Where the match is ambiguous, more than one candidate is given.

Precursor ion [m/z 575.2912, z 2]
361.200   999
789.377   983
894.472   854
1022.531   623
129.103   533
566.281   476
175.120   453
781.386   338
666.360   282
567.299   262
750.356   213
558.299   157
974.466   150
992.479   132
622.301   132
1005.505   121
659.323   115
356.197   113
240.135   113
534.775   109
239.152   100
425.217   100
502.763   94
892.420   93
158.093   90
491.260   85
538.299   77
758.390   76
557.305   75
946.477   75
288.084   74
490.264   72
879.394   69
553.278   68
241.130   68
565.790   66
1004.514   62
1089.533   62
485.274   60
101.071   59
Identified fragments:
y1: 175.120
y4: 490.264
y6: 750.356
y7: 879.394
y8: 992.479
b5: 659.323
b6: 758.390
b8: 974.466
y1-NH3: 158.093
a8: 946.477
parent-H2O(2+): 565.790
parent-NH3(2+): 566.281
What it could be: {"RLEMEVSER picked at isotope +1": "medium, 80%"}
Observed mass: 1148.568 Da (M+1 peak)
Probable second peptide in the scan: KQLDQIYSR [z=2] - y3 425.217, b4 485.274, y4 538.299, y5 666.360, y6 781.386, y7 894.472, y8 1022.531

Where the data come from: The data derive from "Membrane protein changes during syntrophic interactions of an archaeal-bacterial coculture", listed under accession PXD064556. Organisms in this study: Nitratidesulfovibrio vulgaris str. Hildenborough and Methanococcus maripaludis S2. Experimental condition: material: whole cells; medium: CCMA medium, anaerobic, 37 °C; time: stationary phase. Digestion enzyme: trypsin. These are HCD spectra acquired on Orbitrap Exploris 480.